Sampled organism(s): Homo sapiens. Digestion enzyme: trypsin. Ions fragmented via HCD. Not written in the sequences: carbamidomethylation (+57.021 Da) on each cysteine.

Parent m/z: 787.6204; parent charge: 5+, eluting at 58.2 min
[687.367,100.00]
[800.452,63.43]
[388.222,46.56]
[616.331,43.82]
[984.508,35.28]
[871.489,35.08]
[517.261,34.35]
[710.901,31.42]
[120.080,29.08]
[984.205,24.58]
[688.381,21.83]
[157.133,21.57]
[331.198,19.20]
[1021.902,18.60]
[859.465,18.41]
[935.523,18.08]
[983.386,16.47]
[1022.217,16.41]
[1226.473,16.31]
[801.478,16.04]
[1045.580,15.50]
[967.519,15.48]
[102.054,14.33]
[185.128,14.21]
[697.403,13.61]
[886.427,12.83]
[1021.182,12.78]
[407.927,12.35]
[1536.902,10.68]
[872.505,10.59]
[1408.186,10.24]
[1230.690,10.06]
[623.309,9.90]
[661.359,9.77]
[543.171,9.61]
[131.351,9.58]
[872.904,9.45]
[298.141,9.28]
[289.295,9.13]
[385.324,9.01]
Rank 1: VRAGGPGLERAEAGVPAEFSIWTREAGAGGLAIAVEGPSK
ID confidence: low, 60%
Other contenders: none close
Measured neutral mass: 3933.066 Da
Interpreted peaks: immonium E = 102.054 | b2-NH3++ = 120.080 | internal LA-CO = 157.133 | internal LA = 185.128 | internal PAE = 298.141 | y3 = 331.198 | y4 = 388.222 | y5 = 517.261 | y6 = 616.331 | b14++ = 661.359 | y7 = 687.367 | y8 = 800.452 | y9 = 871.489